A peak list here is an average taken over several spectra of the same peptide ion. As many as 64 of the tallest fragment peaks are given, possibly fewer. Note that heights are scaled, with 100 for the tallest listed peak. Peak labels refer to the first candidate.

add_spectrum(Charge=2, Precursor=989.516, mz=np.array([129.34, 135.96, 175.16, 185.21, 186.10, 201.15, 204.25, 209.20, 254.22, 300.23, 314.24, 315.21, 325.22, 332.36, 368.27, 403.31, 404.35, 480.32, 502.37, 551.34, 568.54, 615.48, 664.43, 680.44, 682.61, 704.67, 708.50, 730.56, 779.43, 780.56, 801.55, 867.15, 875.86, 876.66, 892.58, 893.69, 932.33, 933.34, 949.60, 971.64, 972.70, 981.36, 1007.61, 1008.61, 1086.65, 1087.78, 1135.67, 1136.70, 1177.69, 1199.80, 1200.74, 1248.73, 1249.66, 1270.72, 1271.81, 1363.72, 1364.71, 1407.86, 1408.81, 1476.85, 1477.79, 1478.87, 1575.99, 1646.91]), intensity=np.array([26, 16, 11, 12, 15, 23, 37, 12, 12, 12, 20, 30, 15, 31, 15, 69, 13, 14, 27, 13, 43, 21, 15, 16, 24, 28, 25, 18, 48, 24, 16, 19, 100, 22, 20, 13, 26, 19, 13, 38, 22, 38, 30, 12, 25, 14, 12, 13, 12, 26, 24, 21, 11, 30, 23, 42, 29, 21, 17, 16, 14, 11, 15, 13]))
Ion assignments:
y18^2	875.86
y4	403.31
b8	779.43
b14	1363.72
y10	971.64
y2	204.25
y3	332.36
b10	1007.61
y3-NH3	315.21
y13	1270.72
b14 M+1	1364.71
y14^2	704.67
y5	502.37
y12	1199.80
y19^2	932.33
b7	708.50
y11	1086.65
b14^2	682.61
y12 M+1	1200.74
b8 M+1	780.56
y13 M+1	1271.81
a2	201.15
y10 M+1	972.70
b13	1248.73
y14	1407.86
y6	615.48
b9	892.58
y3-H2O	314.24
y7	730.56
y14 M+1	1408.81
b15	1476.85
a7	680.44
y8	801.55
y2-H2O	186.10
b16	1575.99
b15 M+1	1477.79
y11 M+1	1087.78
b9 M+1	893.69
y4 M+1	404.35
b17	1646.91
b10 M+1	1008.61
b12	1177.69
b13 M+1	1249.66
y15	1478.87
Best match: DLPSSAHALDGLADIVAQGK
Confidence: 99%
Lower-ranked matches: -
Modified residues: none
Formula: C85H140N24O30
Share of listed intensity explained: 76%
Cleavages seen: 15 of 19

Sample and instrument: The sample was taken from Zea mays. Tandem mass spectra were obtained by HCD. Expect fragment mass errors of up to 0.5 m/z.